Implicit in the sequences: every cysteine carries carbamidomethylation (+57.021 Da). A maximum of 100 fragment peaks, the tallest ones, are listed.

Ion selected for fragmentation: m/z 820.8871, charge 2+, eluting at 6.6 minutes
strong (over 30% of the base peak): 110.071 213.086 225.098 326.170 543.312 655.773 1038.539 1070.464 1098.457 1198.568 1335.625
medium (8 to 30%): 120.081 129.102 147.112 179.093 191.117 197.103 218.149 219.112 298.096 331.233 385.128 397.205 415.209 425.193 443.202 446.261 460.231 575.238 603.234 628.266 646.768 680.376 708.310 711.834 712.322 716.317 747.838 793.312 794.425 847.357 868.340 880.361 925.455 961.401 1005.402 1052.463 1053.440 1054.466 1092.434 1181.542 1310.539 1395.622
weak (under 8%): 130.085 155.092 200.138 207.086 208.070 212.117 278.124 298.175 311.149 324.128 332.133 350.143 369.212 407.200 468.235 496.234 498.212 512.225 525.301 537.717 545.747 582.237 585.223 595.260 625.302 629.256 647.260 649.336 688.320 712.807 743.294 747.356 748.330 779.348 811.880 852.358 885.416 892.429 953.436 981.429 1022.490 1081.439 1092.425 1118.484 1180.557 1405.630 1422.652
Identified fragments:
y1	147.112
y2	218.149
y3	331.233
y4	446.261
y5	543.312
y6	680.376
y8	925.455
y9	1038.539
y10	1198.568
y11	1335.625
y12	1422.652
y12^2+	711.834
y13^2+	747.356
b2	219.112
b4	443.202
b5	603.234
b6	716.317
b7	847.357
b8	961.401
b9	1098.457
b11	1310.539
b11^2+	655.773
b13^2+	747.838
y1-H2O	129.102
y1-NH3	130.085
y2-H2O	200.138
y5-H2O	525.301
y10-H2O	1180.557
y10-NH3	1181.542
b4-H2O	425.193
b5-H2O	585.223
b9-NH3	1081.439
b11-H2O^2+	646.768
b11-NH3^2+	647.260
a2	191.117
a4	415.209
a5	575.238
a6	688.320
a9	1070.464
prec-H2O^2+	811.880
int SH-CO	197.103
int SH-H2O	207.086
int PD	213.086
int SH	225.098
int HC	298.096
int PDL	326.170
int HPD	350.143
int SHC	385.128
int PDLA	397.205
int LMNH	496.234
int SHCL	498.212
imm(H)	110.071
imm(F)	120.081
Candidate sequences: {"FASHCLMNHPDLAK": "confident, 99%"}
Chemical formula: C71H109N21O20S2
Precursor error: -0.2 ppm
Explained intensity: 74%
Bond coverage: 13 of 13
Measured neutral mass: 1639.760 Da
Stretches of unproven order: none

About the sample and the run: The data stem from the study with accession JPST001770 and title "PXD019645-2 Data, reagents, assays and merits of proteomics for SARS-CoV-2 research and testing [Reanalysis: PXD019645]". The peptides come from proteins digested with trypsin. The mass spectrometer was Orbitrap Fusion Lumos.